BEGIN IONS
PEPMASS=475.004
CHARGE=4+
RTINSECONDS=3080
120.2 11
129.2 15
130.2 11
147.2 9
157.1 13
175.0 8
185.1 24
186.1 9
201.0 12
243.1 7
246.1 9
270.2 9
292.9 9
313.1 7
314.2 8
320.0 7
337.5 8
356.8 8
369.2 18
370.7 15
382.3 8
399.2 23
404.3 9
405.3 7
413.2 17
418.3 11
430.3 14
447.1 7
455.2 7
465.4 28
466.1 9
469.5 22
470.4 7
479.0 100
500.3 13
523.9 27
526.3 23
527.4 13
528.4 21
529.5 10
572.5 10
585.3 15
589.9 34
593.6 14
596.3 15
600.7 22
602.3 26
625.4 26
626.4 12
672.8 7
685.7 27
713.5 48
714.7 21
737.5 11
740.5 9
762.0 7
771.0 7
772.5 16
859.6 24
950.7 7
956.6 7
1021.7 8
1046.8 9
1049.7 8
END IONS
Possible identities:
  RIEEGQIDPSFVITHR (confident, 99%)
Matched intensity: 48%
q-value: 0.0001
Precursor neutral mass: 1895.987 Da
Residues whose order the peaks leave open: R1-I2, I7-D8, T14-H15
Matched peaks:
ion	m/z
imm F	120.2
a1	129.2
y1	175.0
b2	270.2
y5++	313.1
b3-NH3	382.3
b3	399.2
y3	413.2
y7++	430.3
y8++	479.0
a4 or y13+++	500.3
y4	526.3
b4	528.4
b4 13C	529.5
b5	585.3
y5	625.4
y5 13C	626.4
y12++	685.7
b6	713.5
b6 13C	714.7
y6	772.5
y7	859.6
y8	956.6

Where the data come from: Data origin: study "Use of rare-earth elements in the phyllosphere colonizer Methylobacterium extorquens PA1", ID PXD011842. Sampled organism(s): Methylorubrum extorquens PA1. Experimental condition: strain: PA1; material: bacterial cells; setting: in planta (Arabidopsis thaliana phyllosphere). Protease: trypsin. Acquisition details: instrument Orbitrap Fusion, fragmentation HCD. MS2 resolution: low (0.5 m/z tolerance).